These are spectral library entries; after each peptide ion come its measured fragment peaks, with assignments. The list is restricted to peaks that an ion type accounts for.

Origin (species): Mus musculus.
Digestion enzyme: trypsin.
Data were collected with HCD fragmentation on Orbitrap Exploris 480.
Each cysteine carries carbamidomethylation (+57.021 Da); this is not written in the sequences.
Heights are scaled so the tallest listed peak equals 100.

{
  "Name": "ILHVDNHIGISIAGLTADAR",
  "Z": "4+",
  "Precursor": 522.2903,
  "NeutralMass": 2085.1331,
  "data": {"110.071": [100, "immonium H"],"158.093": [13, "y1-NH3"],"175.119": [66, "y1"],"199.180": [24, "a2"],"227.176": [12, "b2"],"242.150": [10, "internal IAG"],"246.156": [67, "y2"],"361.183": [19, "y3"],"364.236": [15, "b3"],"415.220": [16, "b7++"],"432.219": [31, "y4"],"500.274": [17, "b9++"],"533.267": [54, "y5"],"556.813": [13, "b10++"],"591.329": [40, "b11-H2O++"],"600.327": [29, "b11++"],"685.357": [11, "y7-H2O"],"703.365": [17, "y7"],"756.404": [11, "y8-H2O"]}
}
P(correct): 0.99

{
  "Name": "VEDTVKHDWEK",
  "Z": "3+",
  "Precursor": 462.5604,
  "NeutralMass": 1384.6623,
  "data": {"110.071": [20, "immonium H"],"129.102": [100, "y1-H2O"],"130.067": [9, "y2-NH3++"],"130.086": [31, "y1-NH3"],"147.113": [42, "y1"],"159.092": [9, "immonium W"],"189.087": [5, "internal DT-CO"],"199.072": [7, "internal DT-H2O"],"201.123": [47, "a2"],"217.082": [10, "internal DT"],"227.066": [6, "internal ED-H2O"],"229.119": [12, "b2"],"245.077": [8, "internal ED"],"253.094": [10, "internal HD"],"258.145": [18, "y2-H2O"],"276.155": [11, "y2"],"328.115": [9, "internal EDT-H2O"],"346.126": [7, "internal EDT"],"381.185": [8, "internal KHD"],"421.713": [7, "y6++"],"427.182": [4, "b4-H2O"],"439.172": [8, "internal HDW"],"471.246": [5, "y7++"],"521.771": [10, "y8++"],"568.219": [8, "internal HDWE"],"570.279": [5, "y9-H2O++"],"577.261": [18, "y4"],"579.283": [16, "y9++"],"634.798": [10, "y10-H2O++"],"643.806": [17, "y10++"],"696.314": [16, "y5-H2O"],"714.320": [31, "y5"],"842.415": [23, "y6"],"941.477": [7, "y7"],"1042.534": [4, "y8"]}
}
P(correct): 0.99

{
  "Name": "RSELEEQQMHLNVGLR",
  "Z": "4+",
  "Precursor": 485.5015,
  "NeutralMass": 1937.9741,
  "data": {"110.071": [57, "immonium H"],"143.118": [18, "internal GL-CO"],"171.112": [6, "internal GL"],"175.119": [28, "y1"],"223.155": [7, "internal HL-CO"],"244.140": [9, "b2"],"251.150": [8, "internal HL"],"269.107": [9, "internal MH"],"345.186": [17, "a3"],"345.226": [18, "y3"],"373.183": [100, "b3"],"404.742": [23, "y7++"],"444.294": [14, "y4"],"470.263": [9, "y8++"],"525.782": [16, "y9-NH3++"],"558.337": [36, "y5"],"587.317": [16, "a5"],"589.811": [22, "y10-NH3++"],"615.309": [44, "b5"],"671.420": [50, "y6"],"716.356": [6, "a6"],"744.351": [12, "b6"],"808.479": [38, "y7"],"939.519": [18, "y8"]}
}
P(correct): 0.99